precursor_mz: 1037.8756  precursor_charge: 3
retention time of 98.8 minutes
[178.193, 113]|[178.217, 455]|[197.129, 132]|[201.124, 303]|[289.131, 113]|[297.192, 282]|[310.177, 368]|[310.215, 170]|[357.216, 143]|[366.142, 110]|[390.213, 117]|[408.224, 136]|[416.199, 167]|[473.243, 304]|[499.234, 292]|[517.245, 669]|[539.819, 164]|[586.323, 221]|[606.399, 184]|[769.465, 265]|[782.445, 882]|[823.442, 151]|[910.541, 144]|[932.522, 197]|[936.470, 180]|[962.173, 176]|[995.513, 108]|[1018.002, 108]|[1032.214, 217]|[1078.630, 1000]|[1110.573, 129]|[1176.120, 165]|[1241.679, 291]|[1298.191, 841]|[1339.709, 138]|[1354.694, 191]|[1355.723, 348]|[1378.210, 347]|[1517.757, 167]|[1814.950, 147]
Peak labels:
internal PV: 197.129
a2: 201.124
internal KC[+57.0215]: 289.131
internal PAK: 297.192
y2: 310.177
internal PVL: 310.215
b3: 357.216
y3: 473.243
b4-H2O: 499.234
b4: 517.245
y9^2+: 539.819
y4: 586.323
internal PAKPVL: 606.399
y6: 782.445
y7: 910.541
prec-NH3^3+: 1032.214
y9: 1078.630
b9-NH3: 1110.573
y20^2+: 1176.120
y10: 1241.679
y22^2+: 1298.191
y11: 1355.723
y23^2+: 1378.210
Suggested sequence: EVKC[+57.0215]PFPLRPDNGFVNYPAKPVLYYK, 0.90
Modified residues: carbamidomethylation on C4
Elemental formula: C148H219N35O37S
Calculated mass: 3110.6052 Da
Mass error: -0.1 ppm
Explained intensity: 72%
Backbone bonds with an ion: 11 of 25
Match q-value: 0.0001
Measured neutral mass: 3110.605 Da
Order not fixed by the main ion series: E1-K3, P5-F6, P7-V15, P18-A19, P21-V22, Y25-K26

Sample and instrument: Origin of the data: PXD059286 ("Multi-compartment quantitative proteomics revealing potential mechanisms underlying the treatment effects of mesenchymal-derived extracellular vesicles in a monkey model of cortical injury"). The biological material was derived from Macaca mulatta. Sample details: material: depleted plasma; health: cortical injury of primary motor cortex; time: 14 days after injury (before second infusion). Peptides were generated by digestion with trypsin. Which instrument and fragmentation? Orbitrap Fusion Lumos and HCD.